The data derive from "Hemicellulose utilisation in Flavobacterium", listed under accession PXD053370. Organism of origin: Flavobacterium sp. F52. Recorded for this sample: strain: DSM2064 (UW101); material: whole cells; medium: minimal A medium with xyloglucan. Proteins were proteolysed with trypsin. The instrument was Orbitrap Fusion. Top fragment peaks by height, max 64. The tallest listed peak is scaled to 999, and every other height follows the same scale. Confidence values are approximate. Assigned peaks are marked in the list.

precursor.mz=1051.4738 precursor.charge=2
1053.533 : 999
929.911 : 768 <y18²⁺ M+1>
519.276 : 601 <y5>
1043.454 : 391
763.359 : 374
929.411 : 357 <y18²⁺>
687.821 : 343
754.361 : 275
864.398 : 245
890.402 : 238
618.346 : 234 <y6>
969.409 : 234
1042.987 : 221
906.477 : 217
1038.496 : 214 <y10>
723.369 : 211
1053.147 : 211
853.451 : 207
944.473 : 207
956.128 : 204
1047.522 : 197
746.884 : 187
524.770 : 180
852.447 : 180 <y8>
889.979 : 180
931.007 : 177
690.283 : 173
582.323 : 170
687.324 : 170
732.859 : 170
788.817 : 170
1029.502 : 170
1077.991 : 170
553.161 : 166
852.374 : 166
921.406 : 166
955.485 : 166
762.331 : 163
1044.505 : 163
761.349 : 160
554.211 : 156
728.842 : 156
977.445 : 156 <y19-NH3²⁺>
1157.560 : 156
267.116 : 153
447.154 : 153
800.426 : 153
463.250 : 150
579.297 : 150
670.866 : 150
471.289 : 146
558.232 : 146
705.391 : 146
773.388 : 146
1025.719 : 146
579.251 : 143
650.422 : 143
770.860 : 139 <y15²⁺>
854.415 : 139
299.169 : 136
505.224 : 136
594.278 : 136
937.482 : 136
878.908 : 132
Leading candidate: MIMGEQATDSGEFSVGDTVK - 90%
Modifications: none | Monoisotopic mass: 2100.9344 Da | Neutral mass: 2100.933 Da | Order not shown by the fragments: M1-I2, M3-E5, Q6-S10, G11-E12, F13-S14, G16-K20